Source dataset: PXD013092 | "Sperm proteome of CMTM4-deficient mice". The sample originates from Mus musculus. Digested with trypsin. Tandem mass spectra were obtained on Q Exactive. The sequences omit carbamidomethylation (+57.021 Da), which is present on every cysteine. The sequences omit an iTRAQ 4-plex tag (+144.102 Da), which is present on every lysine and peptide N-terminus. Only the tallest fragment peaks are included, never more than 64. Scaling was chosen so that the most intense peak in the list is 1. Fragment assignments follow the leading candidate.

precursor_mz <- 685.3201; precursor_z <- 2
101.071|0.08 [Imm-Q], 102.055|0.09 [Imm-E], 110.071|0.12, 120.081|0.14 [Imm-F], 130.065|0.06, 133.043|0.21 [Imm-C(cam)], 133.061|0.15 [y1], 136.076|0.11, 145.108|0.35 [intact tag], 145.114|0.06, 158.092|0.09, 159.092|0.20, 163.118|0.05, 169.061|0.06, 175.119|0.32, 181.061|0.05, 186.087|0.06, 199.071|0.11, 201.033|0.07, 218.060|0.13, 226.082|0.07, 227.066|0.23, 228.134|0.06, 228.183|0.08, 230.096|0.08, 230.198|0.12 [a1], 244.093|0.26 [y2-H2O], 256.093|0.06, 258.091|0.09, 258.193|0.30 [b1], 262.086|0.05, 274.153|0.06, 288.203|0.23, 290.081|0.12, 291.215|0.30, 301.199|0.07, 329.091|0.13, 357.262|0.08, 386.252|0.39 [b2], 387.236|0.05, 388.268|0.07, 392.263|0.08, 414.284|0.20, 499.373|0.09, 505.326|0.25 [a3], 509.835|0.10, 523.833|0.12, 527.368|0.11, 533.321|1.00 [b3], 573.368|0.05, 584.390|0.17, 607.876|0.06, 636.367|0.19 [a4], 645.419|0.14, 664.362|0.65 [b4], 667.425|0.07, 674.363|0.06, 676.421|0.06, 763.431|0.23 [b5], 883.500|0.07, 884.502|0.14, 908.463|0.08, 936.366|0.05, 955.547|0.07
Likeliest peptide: LQFMVQGCEN (99%)
Modified residues: only the fixed ones
Elemental formula: C55[13C]3H92N15[15N]O18S2
Error: -2.3 ppm
Bonds covered: 6 of 9
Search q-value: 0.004
Protein match: Acrosomal protein SP-10 (Acrv1, P50289)
Position in protein: 224-233
Species: Mus musculus
Specificity: one end was not made by the enzyme